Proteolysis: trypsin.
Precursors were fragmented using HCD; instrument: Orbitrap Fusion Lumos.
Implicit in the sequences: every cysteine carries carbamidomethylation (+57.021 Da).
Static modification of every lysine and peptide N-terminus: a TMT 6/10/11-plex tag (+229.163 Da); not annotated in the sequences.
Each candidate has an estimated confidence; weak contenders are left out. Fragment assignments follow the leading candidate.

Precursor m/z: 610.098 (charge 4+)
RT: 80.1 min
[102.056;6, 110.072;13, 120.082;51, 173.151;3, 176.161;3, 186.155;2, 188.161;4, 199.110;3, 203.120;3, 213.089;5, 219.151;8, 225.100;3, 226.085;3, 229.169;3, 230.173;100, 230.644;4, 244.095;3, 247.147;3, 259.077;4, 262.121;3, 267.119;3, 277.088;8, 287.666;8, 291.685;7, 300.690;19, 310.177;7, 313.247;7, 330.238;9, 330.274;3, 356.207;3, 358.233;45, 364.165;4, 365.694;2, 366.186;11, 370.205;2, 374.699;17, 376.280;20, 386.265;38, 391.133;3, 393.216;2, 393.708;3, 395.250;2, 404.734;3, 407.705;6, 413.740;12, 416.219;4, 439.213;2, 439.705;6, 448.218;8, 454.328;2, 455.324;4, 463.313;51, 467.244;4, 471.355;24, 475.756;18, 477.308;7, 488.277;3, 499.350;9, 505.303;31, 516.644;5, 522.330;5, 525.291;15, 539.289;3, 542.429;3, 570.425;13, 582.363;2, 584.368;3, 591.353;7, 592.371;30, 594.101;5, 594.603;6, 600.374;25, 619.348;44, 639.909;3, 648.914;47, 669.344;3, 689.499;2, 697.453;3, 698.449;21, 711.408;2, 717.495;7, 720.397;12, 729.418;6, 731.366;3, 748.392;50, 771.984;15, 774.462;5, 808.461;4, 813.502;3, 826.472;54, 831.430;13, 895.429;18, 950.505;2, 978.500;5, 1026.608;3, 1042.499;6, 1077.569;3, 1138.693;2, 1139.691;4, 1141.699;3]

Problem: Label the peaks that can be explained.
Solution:
- intact tag, 230.173
- y5, 826.472
- imm. F, 120.082
- y2, 463.313
- b4, 748.392
- y7^2, 648.914
- b1, 358.233
- b3, 619.348
- b2, 505.303
- y6^2, 592.371
- y3, 600.374
- int. LK, 471.355
- y8^2, 698.449
- y1, 376.280
- y3^2, 300.690
- b5, 895.429
- y9^2, 771.984
- int. VLK, 570.425
- imm. H, 110.072
- b5-CH4SO, 831.430
- y5^2, 413.740
- a4, 720.397
- a1, 330.238
- int. EM[Oxidation], 277.088
- int. FV-CO, 219.151
- int. FVLK, 717.495
- y3-H2O^2, 291.685
- a3, 591.353
- a2, 477.308
- b6, 1042.499
- imm. E, 102.056
- y4, 729.418
- b6-CH4SO, 978.500
- prec-CH4SO^4, 594.101
- int. KP, 455.324
- int. EM[Oxidation]-H2O, 259.077
- y5-H2O, 808.461
- int. PEH, 364.165
- int. NE, 244.095
- int. LKPE, 697.453
- b4-NH3, 731.366
- b2-NH3, 488.277
- int. FV, 247.147
- int. FN, 262.121
- int. NE-H2O, 226.085
- int. KPE, 584.368
- y5-H2O^2, 404.734
- b7-CH4SO, 1077.569
- int. NEM[Oxidation], 391.133
- y4-H2O^2, 356.207
- int. HS, 225.100
- y7-H2O^2, 639.909
- y4-H2O, 711.408
- y6^3, 395.250
- y3-H2O, 582.363

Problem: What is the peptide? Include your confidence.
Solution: QFNEM[Oxidation]FVLKPEHSK
Certainty: near certain
Other contenders: nothing close

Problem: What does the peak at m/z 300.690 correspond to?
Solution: The peak at m/z 300.690 is assigned to y3^2, which represents the last 3 residues (HSK), charge 2+.

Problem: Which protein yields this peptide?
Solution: Anaerobic ribonucleoside-triphosphate reductase (Dhaf_0351, B8G1P5), residues 144 to 157.

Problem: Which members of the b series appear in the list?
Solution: b1, b2, b3, b4, b5 and b6.